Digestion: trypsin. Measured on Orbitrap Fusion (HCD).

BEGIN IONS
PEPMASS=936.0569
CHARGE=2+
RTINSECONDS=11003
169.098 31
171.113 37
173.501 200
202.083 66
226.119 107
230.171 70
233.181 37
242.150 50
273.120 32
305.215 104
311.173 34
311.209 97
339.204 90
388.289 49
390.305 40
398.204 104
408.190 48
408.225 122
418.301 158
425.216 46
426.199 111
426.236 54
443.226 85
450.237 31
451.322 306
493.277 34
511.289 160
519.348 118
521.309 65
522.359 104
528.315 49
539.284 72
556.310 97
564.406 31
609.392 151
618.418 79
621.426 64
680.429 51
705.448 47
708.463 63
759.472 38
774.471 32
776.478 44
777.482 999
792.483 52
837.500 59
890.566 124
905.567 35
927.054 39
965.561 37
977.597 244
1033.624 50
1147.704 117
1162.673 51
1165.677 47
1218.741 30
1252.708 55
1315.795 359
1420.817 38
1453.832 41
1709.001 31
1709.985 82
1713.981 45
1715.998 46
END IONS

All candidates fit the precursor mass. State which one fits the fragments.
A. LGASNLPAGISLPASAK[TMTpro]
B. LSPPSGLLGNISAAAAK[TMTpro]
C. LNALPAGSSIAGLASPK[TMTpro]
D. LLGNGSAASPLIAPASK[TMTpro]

Best fit: A

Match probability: 90%
Explained peaks:
  169.098 internal-PA
  171.113 b2
  202.083 internal-SN
  226.119 internal-PAG
  242.150 b3
  273.120 internal-ASN
  305.215 cleaved tag
  311.173 b4-H2O
  339.204 internal-LPAG
  425.216 b5-H2O
  426.199 b5-NH3
  426.236 internal-PAGIS
  443.226 b5
  451.322 y1
  522.359 y2
  528.315 a6
  539.284 b6-NH3
  556.310 b6
  609.392 y3
  680.429 y4
  759.472 y5-H2O
  777.482 y5
  890.566 y6
  927.054 p-H2O(2+)
  977.597 y7
  1147.704 y9
  1218.741 y10
  1315.795 y11